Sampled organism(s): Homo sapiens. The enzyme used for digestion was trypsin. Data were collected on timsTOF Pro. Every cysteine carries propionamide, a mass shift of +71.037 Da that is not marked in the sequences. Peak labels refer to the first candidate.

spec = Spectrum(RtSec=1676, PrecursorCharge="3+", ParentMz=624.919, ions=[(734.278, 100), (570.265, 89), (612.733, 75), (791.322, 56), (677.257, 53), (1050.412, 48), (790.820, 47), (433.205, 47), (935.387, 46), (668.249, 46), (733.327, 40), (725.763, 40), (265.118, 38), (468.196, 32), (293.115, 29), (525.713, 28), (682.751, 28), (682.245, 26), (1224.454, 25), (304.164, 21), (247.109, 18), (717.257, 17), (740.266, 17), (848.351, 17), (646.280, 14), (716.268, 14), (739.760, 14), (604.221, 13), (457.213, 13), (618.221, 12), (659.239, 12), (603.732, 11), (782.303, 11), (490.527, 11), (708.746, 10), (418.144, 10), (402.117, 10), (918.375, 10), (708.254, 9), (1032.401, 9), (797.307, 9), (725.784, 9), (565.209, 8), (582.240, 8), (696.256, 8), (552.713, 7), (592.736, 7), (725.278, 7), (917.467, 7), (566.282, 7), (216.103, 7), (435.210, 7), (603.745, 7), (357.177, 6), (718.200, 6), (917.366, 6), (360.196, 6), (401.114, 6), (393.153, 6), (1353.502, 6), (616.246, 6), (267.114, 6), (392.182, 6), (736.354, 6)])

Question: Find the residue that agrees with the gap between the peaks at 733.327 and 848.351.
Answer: The two peaks differ by 115.024; this matches aspartate (D), residue mass 115.027.

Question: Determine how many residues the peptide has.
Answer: Peptide length = 14 residues.

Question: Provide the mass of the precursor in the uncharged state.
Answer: Computed: 1871.735 Da. Method: (m/z − 1.00728) × 3.

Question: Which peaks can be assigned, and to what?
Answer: a2 = 265.12 | b2 = 293.12 | y2 = 304.16 | internal INE = 357.18 | y3 = 433.21 | y7^2 = 468.20 | y8^2 = 525.71 | y4 = 570.27 | y9-18^2 = 603.73 | y9-17^2 = 604.22 | y9^2 = 612.73 | y10-18^2 = 668.25 | y10^2 = 677.26 | y11-18^2 = 725.28 | y11-17^2 = 725.76 | y11-18^2 isotope = 725.78 | y5 = 733.33 | y11^2 = 734.28 | y12-17^2 = 782.30 | y12^2 = 790.82 | y12^2 isotope = 791.32 | y6 = 848.35 | y7-18 = 917.37 | y7 = 935.39 | y8-18 = 1032.40 | y8 = 1050.41 | y9 = 1224.45 | y10 = 1353.50

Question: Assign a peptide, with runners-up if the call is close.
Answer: EYINECDSDYHEER [99%]

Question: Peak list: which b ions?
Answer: b2.

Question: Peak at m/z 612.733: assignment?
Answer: m/z 612.733: y9^2, the last 9 residues (CDSDYHEER), charge 2+.

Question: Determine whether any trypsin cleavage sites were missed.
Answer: Missed sites: 0.

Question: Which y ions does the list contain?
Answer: y2, y3, y4, y5, y6, y7, y8, y9, y10, y11 and y12.